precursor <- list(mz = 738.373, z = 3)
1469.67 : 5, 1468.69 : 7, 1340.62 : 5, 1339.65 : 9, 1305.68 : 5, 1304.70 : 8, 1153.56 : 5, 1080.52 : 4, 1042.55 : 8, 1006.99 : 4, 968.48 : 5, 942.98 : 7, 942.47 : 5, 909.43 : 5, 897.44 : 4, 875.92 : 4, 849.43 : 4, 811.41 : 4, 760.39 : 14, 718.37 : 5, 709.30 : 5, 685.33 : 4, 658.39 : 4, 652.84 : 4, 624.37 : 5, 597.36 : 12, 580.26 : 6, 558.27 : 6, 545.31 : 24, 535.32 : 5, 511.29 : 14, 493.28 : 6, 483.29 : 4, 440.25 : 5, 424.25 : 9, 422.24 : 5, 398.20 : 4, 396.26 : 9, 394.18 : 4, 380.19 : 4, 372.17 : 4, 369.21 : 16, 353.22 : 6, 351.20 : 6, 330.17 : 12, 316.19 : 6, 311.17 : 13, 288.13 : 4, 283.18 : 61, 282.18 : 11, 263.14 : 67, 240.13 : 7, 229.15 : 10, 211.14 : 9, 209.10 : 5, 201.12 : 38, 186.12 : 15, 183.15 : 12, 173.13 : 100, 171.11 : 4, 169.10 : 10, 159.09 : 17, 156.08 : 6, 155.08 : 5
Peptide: SLEWNAAHPYKEELPGKPF (probable)
PTMs: none
Chemical formula: C104H149N25O29
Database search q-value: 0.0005
Observed mass: 2212.097 Da
Order not shown by the fragments: S1-L2, N5-H8, P9-E13, P15-K17, P18-F19
Interpreted peaks:
int PG 155.08
W immonium 159.09
a2 173.13
int LP-CO 183.15
int GK 186.12
b2 201.12
int AH 209.10
int LP 211.14
y2 263.14
int PGK 283.18
b3 330.17
int WNA 372.17
int NAAH 394.18
int LPGK 396.26
y5 545.31
y11²⁺ 652.84
y6 658.39
int PYKEEL 760.39
y15²⁺ 849.43
b8 909.43
y16²⁺ 942.47
y17²⁺ 1006.99
y11 1304.70

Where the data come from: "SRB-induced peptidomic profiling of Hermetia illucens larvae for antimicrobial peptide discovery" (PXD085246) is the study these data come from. The sample under study is from Hermetia illucens. The sample: material: whole larvae; time: fifth-instar larvae, 24 h after challenge; treatment: untreated control; extract: 8 M urea lysate, ultrafiltration filtrate (peptides). The samples were not digested with a protease. The spectra come from Q Exactive HF-X, and fragmentation was by HCD.